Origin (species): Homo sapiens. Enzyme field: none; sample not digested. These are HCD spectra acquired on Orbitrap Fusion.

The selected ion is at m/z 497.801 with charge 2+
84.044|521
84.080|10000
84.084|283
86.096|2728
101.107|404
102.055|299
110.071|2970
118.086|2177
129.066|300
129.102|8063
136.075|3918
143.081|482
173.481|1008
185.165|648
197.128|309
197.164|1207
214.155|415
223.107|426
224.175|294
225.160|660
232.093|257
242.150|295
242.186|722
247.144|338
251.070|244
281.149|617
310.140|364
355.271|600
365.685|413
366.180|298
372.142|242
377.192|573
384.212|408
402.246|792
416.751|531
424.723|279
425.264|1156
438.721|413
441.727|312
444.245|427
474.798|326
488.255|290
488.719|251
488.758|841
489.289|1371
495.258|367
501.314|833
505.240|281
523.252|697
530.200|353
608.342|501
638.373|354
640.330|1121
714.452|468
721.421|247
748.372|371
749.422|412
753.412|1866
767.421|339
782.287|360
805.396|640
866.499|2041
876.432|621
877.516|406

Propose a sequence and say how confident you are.
- KLIKSGSYV [99%]

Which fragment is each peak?
immonium K-NH3: 84.080
immonium L/I: 86.096
a1: 101.107
y1: 118.086
immonium Y: 136.075
b2-H2O: 224.175
b2-NH3: 225.160
int(SGS): 232.093
b2: 242.186
y2: 281.149
b3: 355.271
p-NH3^2+: 489.289
y6: 640.330
b7: 714.452
y7: 753.412
y8: 866.499
b8: 877.516

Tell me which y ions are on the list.
y1, y2, y6, y7 and y8.

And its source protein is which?
Rho guanine nucleotide exchange factor 12 (ARHGEF12, Q9NZN5), residues 132 to 140.

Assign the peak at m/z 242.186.
Ion: b2. m/z: 242.186. Corresponds to the first 2 residues (KL), charge 1+.

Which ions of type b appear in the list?
b2, b3, b7 and b8.